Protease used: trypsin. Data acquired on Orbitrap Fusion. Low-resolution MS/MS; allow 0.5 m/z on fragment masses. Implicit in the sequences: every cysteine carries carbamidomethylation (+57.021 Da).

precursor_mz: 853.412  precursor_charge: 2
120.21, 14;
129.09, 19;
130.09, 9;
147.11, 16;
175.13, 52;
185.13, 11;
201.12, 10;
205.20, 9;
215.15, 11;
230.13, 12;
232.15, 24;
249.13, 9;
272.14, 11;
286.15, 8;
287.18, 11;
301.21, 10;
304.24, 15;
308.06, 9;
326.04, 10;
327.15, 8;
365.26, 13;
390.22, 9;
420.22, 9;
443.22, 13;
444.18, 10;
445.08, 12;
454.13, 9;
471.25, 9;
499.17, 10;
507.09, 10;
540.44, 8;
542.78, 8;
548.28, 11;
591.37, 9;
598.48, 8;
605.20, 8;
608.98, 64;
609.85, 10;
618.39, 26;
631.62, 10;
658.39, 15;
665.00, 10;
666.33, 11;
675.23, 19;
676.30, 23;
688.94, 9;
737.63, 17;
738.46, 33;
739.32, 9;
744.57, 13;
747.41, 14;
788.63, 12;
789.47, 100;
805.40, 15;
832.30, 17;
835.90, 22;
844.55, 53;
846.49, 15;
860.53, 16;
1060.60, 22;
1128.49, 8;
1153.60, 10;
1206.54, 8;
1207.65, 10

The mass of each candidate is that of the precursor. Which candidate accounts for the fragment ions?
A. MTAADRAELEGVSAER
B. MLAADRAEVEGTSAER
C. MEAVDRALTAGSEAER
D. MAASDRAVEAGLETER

A. b and y ions with a match: 10 for A, 4 for B, 5 for C and 2 for D.

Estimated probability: 0.99
Peak assignments: 175.13 = y1+ | 205.20 = a2+ | 215.15 = b2-H2O+ | 286.15 = b3-H2O+ | 287.18 = y2-NH3+ or b3-NH3+ | 304.24 = y2+ or b3+ | 608.98 = y11++ | 618.39 = y6+ | 737.63 = y14++ | 747.41 = y7+ | 844.55 = prec-H2O++ | 846.49 = b8+ | 860.53 = y8+ | 1060.60 = y10+ | 1128.49 = b11-NH3+